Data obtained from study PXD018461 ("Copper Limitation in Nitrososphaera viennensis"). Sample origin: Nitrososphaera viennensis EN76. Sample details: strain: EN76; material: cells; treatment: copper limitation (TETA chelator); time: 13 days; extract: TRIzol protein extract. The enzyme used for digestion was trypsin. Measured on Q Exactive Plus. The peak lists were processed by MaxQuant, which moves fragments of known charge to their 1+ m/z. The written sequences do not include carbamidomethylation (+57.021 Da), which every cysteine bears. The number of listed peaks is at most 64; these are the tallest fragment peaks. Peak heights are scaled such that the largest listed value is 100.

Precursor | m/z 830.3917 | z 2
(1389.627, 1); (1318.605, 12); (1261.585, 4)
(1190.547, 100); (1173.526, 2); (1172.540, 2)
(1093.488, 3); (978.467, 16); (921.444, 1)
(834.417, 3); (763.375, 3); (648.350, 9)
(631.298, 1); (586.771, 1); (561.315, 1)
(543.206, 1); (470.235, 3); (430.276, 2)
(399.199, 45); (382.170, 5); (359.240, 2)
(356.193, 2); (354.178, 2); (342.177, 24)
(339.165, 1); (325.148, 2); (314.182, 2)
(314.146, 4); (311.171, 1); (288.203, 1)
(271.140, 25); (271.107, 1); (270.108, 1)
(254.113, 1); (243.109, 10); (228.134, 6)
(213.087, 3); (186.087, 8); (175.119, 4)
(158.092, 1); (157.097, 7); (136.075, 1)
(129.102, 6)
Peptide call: (+43.01)-LNAGAPDGSADSMAALR
Estimated confidence: probable, 90%
Competing matches: none
Modified residues: carbamylation on the N-terminus
Molecular formula: C66H110N22O26S
Calculated monoisotopic mass: 1658.7682 Da
Error: +0.4 ppm
Matched intensity: 95%
Source protein: Uncharacterized protein (NVIE_014250, A0A060HK41)
Taxon: Nitrososphaera viennensis
Measured neutral mass: 1658.769 Da
Order taken from the database: none
Assignments:
175.119,y1 +R
288.203,y2 +L
359.240,y3 +A
430.276,y4 +A
561.315,y5 +M
648.350,y6 +S
763.375,y7 +D
834.417,y8 +A
921.444,y9 +S
978.467,y10 +G
1093.488,y11 +D
1190.547,y12 +P
1261.585,y13 +A
631.298,y13^2
1318.605,y14 +G
157.097,b1 +(+43.01)-L
271.140,b2 +N
342.177,b3 +A
399.199,b4 +G
470.235,b5 +A
158.092,y1-NH3
1172.540,y12-H2O
1173.526,y12-NH3
586.771,y12-H2O^2
254.113,b2-NH3
325.148,b3-NH3
382.170,b4-NH3
129.102,a1
314.182,a3
186.087,internal NA
213.087,internal PD
243.109,internal NAG
270.108,internal PDG
314.146,internal NAGA
543.206,internal PDGSAD